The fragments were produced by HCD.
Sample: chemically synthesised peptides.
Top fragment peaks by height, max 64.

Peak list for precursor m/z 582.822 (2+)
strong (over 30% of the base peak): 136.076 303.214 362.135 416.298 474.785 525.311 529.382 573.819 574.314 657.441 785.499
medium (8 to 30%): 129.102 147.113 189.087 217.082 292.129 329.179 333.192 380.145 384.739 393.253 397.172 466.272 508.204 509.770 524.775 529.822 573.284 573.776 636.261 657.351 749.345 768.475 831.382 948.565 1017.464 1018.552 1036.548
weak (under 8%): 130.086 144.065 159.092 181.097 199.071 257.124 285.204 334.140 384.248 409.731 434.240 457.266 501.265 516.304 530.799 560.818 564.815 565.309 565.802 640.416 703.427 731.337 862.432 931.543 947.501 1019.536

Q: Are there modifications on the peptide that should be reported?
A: Modifications to report: none.

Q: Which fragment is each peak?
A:
mz,ion
147.113,y1 +K
303.214,y2 +R
416.298,y3 +I
529.382,y4 +L
657.441,y5 +Q
785.499,y6 +Q
393.253,y6^2
948.565,y7 +Y
474.785,y7^2
525.311,y8^2 +T
217.082,b2 +DT
380.145,b3 +Y
508.204,b4 +Q
636.261,b5 +Q
749.345,b6 +L
862.432,b7 +I
509.770,b8^2 +R
129.102,y1-18
130.086,y1-17
285.204,y2-18
640.416,y5-17
768.475,y6-17
384.739,y6-17^2
931.543,y7-17
466.272,y7-17^2
516.304,y8-18^2
199.071,b2-18
362.135,b3-18
731.337,b6-18
189.087,a2
573.819,precursor-18^2
574.314,precursor-17^2
257.124,int(QQ)
292.129,int(YQ)
136.076,imm. Y

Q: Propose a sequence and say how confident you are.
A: DTYQQLIRK
Conf.: very strong, 99%
Close rivals: nothing close
Probably mixed in: DTEDRITWK (2+), giving y2 333.192, y3 434.240, y5 703.427, b7 831.382, b8 1017.464